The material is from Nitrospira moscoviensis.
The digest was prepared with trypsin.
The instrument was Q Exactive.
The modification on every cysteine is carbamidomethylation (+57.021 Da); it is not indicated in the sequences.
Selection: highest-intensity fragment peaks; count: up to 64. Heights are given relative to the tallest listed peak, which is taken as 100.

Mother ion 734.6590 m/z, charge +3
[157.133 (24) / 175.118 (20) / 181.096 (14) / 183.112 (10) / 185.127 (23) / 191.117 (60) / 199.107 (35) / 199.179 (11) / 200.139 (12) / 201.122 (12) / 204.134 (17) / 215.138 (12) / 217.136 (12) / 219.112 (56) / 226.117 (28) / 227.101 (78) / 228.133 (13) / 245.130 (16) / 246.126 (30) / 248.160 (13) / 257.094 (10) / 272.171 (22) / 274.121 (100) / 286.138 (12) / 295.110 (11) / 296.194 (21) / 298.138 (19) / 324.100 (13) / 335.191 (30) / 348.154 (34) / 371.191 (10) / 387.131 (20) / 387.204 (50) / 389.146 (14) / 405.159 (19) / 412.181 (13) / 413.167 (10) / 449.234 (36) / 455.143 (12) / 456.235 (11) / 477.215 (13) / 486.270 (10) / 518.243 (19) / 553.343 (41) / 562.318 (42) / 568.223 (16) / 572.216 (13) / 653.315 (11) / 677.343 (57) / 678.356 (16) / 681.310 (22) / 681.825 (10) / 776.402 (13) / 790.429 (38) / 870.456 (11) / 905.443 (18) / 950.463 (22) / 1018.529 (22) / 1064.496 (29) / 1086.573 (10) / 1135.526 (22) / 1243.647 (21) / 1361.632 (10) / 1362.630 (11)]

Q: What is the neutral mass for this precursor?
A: The value is 2200.955 Da, the product of (m/z − 1.00728) and 3.

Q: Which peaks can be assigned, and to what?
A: 246.126 a2; 248.160 y2; 274.121 b2; 298.138 int. PEA; 335.191 y3; 387.131 int. CPE; 387.204 b3; 389.146 int. CLD; 405.159 int. CIM; 412.181 int. PEAN; 449.234 y4; 455.143 int. MYC; 518.243 b4; 562.318 y5; 568.223 int. CIMY; 572.216 int. PEANC; 653.315 a5; 677.343 y6; 681.310 b5; 790.429 y7; 950.463 y8; 1064.496 y9; 1135.526 y10; 1361.632 y12; 1362.630 y12+i

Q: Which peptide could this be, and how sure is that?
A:
- LCIMYCPEANCLDLNSTK [very high, 99%]

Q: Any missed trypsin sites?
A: Zero missed sites.

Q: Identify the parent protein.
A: Pyruvate:ferredoxin oxidoreductase epsilon subunit (porE, A0A0K2G8E5), residues 20 to 37.